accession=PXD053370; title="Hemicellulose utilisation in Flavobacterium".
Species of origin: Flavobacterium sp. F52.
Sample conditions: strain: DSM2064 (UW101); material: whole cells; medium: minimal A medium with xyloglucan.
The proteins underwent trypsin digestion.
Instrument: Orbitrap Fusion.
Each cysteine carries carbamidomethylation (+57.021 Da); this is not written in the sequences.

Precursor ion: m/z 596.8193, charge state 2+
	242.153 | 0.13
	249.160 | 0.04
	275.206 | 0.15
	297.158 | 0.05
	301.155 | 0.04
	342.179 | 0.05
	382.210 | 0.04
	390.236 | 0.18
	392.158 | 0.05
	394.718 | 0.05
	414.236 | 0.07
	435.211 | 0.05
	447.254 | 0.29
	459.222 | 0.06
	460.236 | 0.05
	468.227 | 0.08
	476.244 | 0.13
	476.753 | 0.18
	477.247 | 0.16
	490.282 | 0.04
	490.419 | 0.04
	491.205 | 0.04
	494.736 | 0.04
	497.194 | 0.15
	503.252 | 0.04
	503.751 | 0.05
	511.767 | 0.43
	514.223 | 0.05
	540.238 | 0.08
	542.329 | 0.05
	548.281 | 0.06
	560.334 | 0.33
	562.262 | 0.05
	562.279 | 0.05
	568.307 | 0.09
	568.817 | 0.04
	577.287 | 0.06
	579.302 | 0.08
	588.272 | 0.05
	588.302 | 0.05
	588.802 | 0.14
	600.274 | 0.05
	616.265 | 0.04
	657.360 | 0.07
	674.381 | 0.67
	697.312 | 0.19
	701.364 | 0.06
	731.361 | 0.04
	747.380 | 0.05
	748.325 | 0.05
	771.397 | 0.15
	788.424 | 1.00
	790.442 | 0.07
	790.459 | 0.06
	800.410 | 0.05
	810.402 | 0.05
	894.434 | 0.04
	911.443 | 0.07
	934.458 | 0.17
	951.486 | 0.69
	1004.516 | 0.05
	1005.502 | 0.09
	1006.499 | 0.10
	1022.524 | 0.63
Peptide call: GLAYNNIGDKK
ID confidence: 0.99
Formula: C52H85N15O17
Precursor error: -0.6 ppm
Intensity explained: 70%
Bond coverage: 9 of 10
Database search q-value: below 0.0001
Measured neutral mass: 1191.624 Da
Order taken from the database: none
Peak assignments: 788.424: y7 | 951.486: y8 | 674.381: y6 | 1022.524: y9 | 511.767: y9^2 | 560.334: y5 | 447.254: y4 | 390.236: y3 | 934.458: y8-NH3 | 771.397: y7-NH3 | 275.206: y2 | 476.244: y8^2 | 242.153: b3 | 1006.499: y9-NH3 isotope | 1005.502: y9-NH3 | 568.307: y10^2 | 414.236: int IGDK | 657.360: y6-NH3 | 588.302: precursor-NH3^2 | 542.329: y5-H2O | 394.718: y7^2 | 342.179: int NNI | 503.751: y9-NH3^2 isotope | 392.158: int YNN | 1004.516: y9-H2O | 503.252: y9-NH3^2 | 616.265: b6-NH3